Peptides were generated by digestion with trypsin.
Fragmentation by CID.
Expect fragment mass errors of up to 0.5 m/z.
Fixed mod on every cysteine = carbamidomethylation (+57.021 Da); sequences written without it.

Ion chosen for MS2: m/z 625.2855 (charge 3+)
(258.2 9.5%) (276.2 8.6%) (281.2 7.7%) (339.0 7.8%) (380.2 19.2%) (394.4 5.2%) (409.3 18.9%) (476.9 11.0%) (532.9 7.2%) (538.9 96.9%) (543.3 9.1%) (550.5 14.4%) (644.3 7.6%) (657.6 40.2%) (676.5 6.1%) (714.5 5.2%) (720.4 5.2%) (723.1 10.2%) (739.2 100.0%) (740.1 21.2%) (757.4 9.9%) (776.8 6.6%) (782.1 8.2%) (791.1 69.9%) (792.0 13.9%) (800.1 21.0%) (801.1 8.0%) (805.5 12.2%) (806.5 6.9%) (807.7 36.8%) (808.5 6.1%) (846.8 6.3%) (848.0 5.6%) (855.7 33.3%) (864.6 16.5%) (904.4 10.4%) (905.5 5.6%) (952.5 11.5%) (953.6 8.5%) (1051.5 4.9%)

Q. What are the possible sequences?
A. EMHYTLFFEDREEK
How sure: almost certain, 99%
Not ruled out: -

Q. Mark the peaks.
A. 739.2: y11++, 538.9: y12+++, 791.1: b12-H2O++, 657.6: y10++ or b10++, 807.7: y12++, 855.7: b13-H2O++, 800.1: b12++, 380.2: b3-H2O, 864.6: b13++, 550.5: y8++, 805.5: y6, 952.5: y7, 476.9: y7++, 904.4: b7-H2O, 757.4: b6-H2O, 258.2: y2-H2O, 543.3: b4-H2O or y4-H2O, 276.2: y2, 953.6: y7 isotope, 339.0: y5++, 644.3: b5-H2O, 806.5: y6 isotope, 676.5: y5, 905.5: b7-H2O isotope, 1051.5: b8-H2O

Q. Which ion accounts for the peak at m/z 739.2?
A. The identity of the m/z 739.2 peak is y11++: the last 11 residues (YTLFFEDREEK), charge 2+.

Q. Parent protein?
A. Putative esterase/lipase (Bd0737, Q6MPV3, Bdellovibrio bacteriovorus), residues 109 to 122.

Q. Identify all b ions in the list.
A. b12 and b13.